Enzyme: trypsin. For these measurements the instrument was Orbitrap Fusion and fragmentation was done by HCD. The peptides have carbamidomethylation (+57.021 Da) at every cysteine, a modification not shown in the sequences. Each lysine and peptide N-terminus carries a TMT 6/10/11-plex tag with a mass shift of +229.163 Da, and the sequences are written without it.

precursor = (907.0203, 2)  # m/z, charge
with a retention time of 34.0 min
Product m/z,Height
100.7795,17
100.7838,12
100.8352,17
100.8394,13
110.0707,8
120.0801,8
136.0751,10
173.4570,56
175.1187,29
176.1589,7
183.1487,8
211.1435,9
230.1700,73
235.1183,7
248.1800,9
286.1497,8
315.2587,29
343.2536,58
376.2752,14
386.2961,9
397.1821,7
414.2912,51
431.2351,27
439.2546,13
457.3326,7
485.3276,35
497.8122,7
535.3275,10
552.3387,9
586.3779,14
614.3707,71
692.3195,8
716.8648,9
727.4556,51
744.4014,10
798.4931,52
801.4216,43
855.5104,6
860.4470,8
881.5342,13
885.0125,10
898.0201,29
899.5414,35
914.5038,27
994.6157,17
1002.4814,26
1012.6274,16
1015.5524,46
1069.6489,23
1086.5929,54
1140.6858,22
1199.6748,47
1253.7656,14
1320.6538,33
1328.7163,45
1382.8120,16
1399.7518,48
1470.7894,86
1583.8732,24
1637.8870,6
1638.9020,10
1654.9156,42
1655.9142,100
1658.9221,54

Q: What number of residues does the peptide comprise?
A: Length: 15 residues.

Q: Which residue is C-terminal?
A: Arginine [R].

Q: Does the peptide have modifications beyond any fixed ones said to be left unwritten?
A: Modifications to report: none.

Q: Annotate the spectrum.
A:
175.12 → y1
230.17 → cleaved tag
286.15 → y2-NH3
315.26 → a1
343.25 → b1
386.30 → a2
414.29 → b2
431.24 → y3
457.33 → a3
485.33 → b3
586.38 → a4
614.37 → b4
727.46 → b5
744.40 → y6
798.49 → b6
801.42 → y7
881.53 → b7-H2O
898.02 → prec-H2O^2+
899.54 → b7
914.50 → y8
994.62 → b8-H2O
1012.63 → b8
1015.55 → y9
1069.65 → b9
1086.59 → y10
1140.69 → b10
1199.67 → y11
1253.77 → b11
1328.72 → y12
1382.81 → b12
1399.75 → y13
1470.79 → y14

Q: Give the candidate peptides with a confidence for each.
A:
1) LAAELATLGALEQQR [99%]